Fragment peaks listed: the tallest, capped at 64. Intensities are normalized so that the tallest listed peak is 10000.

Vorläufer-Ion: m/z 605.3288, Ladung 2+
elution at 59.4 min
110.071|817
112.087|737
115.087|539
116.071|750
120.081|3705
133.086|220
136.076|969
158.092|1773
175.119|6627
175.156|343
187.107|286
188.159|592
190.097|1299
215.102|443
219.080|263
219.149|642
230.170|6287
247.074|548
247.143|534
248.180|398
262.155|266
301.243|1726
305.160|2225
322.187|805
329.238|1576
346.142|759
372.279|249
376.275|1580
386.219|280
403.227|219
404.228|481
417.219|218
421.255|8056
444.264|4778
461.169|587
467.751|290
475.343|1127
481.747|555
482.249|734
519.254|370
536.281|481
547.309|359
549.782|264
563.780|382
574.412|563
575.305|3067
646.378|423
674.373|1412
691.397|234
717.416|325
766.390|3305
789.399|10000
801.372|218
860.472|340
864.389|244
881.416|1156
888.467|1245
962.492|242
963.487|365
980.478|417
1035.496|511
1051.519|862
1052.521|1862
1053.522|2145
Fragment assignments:
- y1 +R, 175.119
- y2 +F, 322.187
- y3 +V, 421.255
- y4 +D, 536.281
- y6 +MV, 766.390
- y7 +D, 881.416
- b1 +[+229.1629]-V, 329.238
- b2 +D, 444.264
- b3 +M, 575.305
- b4 +V, 674.373
- b5 +D, 789.399
- b6 +V, 888.467
- y1-NH3, 158.092
- y2-NH3, 305.160
- y3-NH3, 404.228
- y4-NH3, 519.254
- y7-NH3, 864.389
- a1, 301.243
- a3, 547.309
- a4, 646.378
- a6, 860.472
- VD-CO internal, 187.107
- VD internal, 215.102
- DM-CO internal, 219.080
- VF-CO internal, 219.149
- DM internal, 247.074
- VF internal, 247.143
- DMV internal, 346.142
- DMVD internal, 461.169
- Imm-R-NH3, 112.087
- Imm-F, 120.081
- whole tag, 230.170
Top candidate: [+229.1629]-VDMVDVFR, high, 99%
Formula: C51[13C]4H89N12[15N]O15S
Backbone bonds with an ion: 7 of 7
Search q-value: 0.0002
Stretches of unproven order: none

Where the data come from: Proteolysis: trypsin.